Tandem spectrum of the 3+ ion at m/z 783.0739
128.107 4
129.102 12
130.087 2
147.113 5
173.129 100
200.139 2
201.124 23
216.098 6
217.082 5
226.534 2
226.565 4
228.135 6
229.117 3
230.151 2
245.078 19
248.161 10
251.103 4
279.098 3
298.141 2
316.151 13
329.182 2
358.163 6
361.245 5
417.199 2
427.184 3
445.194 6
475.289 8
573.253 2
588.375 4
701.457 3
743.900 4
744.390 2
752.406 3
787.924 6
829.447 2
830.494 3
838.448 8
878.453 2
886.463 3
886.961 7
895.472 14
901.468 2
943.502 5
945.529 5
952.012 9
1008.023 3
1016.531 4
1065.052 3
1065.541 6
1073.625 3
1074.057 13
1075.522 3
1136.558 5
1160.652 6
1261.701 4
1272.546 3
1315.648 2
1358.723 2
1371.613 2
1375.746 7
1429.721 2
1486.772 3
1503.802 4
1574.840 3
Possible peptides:
1. SIDELNTAQNTSKDELLNLTK (99%)
Modifications: none
Monoisotopic mass: 2346.1914 Da
Share of listed intensity explained: 90%
Bond coverage: 19 of 20
Protein match: S-layer protein (Ferpe_0956, H9UC23)
Protein positions: 759-779
Residues the ladder does not order: S1-I2
Identified fragments: 129.102: y1-H2O | 130.087: y1-NH3 | 147.113: y1 | 173.129: a2 | 200.139: int. LN-CO | 201.124: b2 | 216.098: int. NT | 217.082: int. DE-CO | 228.135: int. LN | 229.117: int. ID | 230.151: y2-H2O | 245.078: int. DE | 248.161: y2 | 298.141: b3-H2O | 316.151: b3 | 329.182: int. LNT | 358.163: int. IDE | 361.245: y3 | 417.199: a4 | 427.184: b4-H2O | 445.194: b4 | 475.289: y4 | 588.375: y5 | 701.457: y6 | 752.406: y13++ | 787.924: y14++ | 829.447: y15-H2O++ | 830.494: y7 | 838.448: y15++ | 886.463: y16-H2O++ | 886.961: y16-NH3++ | 895.472: y16++ | 943.502: y17-NH3++ | 945.529: y8 | 952.012: y17++ | 1008.023: y18-NH3++ | 1016.531: y18++ | 1065.052: y19-H2O++ | 1065.541: y19-NH3++ | 1073.625: y9 | 1074.057: y19++ | 1160.652: y10 | 1261.701: y11 | 1358.723: y12-NH3 | 1375.746: y12 | 1486.772: y13-NH3 | 1503.802: y13 | 1574.840: y14

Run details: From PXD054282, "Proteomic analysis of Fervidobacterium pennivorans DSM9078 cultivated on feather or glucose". Origin (species): Fervidobacterium pennivorans DSM 9078. Sample details: strain: DSM 9078; genome: CP003260. Protein digestion was performed with trypsin. Spectra were acquired on Orbitrap Exploris 480.